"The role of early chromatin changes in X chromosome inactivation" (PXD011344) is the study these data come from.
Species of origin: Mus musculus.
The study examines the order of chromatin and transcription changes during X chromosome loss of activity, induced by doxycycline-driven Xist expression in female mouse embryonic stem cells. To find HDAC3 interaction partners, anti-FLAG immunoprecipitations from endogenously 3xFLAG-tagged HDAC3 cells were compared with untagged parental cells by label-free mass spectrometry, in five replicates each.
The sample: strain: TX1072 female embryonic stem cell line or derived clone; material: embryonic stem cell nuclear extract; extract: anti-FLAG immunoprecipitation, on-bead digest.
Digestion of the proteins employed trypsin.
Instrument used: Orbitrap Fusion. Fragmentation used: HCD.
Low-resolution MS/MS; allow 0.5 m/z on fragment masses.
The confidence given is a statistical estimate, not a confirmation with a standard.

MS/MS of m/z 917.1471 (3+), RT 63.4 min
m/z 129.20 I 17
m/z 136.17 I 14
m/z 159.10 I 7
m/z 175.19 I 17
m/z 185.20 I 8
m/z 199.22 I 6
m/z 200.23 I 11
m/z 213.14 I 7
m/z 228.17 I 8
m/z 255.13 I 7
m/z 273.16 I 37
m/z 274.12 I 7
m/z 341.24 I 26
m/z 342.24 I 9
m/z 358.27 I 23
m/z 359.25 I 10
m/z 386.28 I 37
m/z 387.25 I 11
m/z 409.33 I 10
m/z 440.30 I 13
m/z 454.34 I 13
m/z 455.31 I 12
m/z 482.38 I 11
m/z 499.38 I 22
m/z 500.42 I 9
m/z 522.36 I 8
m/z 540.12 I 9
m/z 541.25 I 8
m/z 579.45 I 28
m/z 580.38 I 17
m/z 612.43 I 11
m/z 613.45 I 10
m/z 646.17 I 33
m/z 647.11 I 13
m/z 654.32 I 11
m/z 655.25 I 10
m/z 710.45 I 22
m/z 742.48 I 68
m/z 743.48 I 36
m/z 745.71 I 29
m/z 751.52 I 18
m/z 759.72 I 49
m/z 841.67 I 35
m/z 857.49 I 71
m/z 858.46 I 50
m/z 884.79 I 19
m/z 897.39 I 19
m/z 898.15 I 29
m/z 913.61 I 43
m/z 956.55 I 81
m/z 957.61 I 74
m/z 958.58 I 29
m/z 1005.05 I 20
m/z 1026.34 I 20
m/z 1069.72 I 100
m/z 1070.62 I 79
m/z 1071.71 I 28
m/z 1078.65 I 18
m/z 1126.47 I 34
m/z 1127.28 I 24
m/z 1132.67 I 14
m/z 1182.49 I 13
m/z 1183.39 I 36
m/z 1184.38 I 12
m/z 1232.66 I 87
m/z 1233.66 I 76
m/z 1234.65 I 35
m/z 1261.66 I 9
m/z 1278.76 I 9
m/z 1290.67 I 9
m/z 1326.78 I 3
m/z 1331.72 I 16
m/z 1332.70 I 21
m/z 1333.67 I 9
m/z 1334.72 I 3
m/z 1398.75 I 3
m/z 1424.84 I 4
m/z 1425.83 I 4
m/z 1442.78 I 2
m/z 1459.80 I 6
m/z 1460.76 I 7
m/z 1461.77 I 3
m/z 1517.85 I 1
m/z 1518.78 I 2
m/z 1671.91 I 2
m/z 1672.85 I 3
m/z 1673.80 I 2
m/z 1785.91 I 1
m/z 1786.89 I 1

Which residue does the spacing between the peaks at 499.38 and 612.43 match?
Taking the difference yields 113.05, in agreement with leucine or isoleucine (L/I), residue mass 113.08.

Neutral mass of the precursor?
2748.419 Da, from (m/z − 1.00728) × 3.

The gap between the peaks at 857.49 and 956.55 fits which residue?
The observed gap, 99.06, agrees with the residue mass of valine (V), 99.07.

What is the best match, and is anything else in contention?
ASNLLLSHKNPDQVYLVDYGLAYR
Assignment confidence: 99%

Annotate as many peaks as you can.
* 175.19 = y1
* 409.33 = y3
* 522.36 = y4
* 579.45 = y5
* 742.48 = y6
* 857.49 = y7
* 956.55 = y8
* 1232.66 = y10
* 1331.72 = y11
* 1459.80 = y12
* 1671.91 = y14
* 1785.91 = y15
* 1026.34 = y17++
* 1126.47 = y19++
* 1182.49 = y20++
* 159.10 = b2
* 273.16 = b3
* 386.28 = b4
* 499.38 = b5
* 612.43 = b6
* 1078.65 = b10
* 540.12 = b10++
* 1290.67 = b12
* 646.17 = b12++
* 1517.85 = b14
* 759.72 = b14++
* 897.39 = b16++
* 1442.78 = y12-NH3
* 255.13 = b3-H2O
* 482.38 = b5-NH3
* 358.27 = a4
* 1069.72 = y9 or y18++
* 136.17 = imm(Y)
* 387.25 = b4 isotope
* 500.42 = b5 isotope
* 743.48 = y6 isotope
* 858.46 = y7 isotope
* 1233.66 = y10 isotope
* 1460.76 = y12 isotope
* 1786.89 = y15 isotope

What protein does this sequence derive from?
Serine/threonine-protein kinase VRK1 (Vrk1, Q80X41), residues 180 to 203.

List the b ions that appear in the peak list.
b2, b3, b4, b5, b6, b10, b12, b14 and b16.

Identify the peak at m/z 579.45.
You are looking at y5 at m/z 579.45, which corresponds to the last 5 residues (GLAYR), charge 1+.